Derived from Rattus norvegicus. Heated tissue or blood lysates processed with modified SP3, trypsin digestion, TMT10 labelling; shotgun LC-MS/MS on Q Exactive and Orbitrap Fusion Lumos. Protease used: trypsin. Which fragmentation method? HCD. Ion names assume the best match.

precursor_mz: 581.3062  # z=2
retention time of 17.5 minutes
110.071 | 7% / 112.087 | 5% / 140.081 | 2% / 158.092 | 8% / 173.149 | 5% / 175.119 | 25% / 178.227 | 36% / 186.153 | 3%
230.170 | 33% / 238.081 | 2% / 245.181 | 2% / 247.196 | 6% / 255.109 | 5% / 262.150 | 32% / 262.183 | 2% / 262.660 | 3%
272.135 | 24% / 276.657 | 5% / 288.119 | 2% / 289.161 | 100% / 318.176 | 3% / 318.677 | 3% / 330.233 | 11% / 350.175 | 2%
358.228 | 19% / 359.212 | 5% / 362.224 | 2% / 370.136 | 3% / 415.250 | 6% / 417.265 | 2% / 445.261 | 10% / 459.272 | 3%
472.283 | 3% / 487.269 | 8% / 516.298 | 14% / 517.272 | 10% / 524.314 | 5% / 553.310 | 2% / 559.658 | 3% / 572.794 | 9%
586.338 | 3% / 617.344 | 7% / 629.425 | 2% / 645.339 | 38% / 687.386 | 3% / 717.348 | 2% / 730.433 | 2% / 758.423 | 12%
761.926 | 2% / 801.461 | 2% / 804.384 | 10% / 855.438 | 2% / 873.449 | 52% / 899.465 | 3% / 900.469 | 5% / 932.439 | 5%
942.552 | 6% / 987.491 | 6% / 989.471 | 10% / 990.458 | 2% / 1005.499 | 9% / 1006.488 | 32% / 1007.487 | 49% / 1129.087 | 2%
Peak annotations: 175.119 [y1 +R] | 289.161 [y2 +N] | 517.272 [y4 +LD] | 717.348 [y6 +AE] | 804.384 [y7 +S] | 358.228 [b1 +(+229.16)-Q] | 445.261 [b2 +S] | 516.298 [b3 +A] | 645.339 [b4 +E] | 758.423 [b5 +L] | 873.449 [b6 +D] | 987.491 [b7 +N] | 158.092 [y1-NH3] | 272.135 [y2-NH3] | 350.175 [y6-H2O(2+)] | 855.438 [b6-H2O] | 330.233 [a1] | 417.265 [a2] | 617.344 [a4] | 730.433 [a5] | 572.794 [precursor-NH3(2+)] | 288.119 [internal SAE] | 112.087 [immonium R-NH3] | 230.170 [tag ion]
First choice: (+229.16)-QSAELDNR (prob. 99%)
Cleavages seen: 7 of 7
Precursor neutral mass: 1160.598 Da
Order taken from the database: none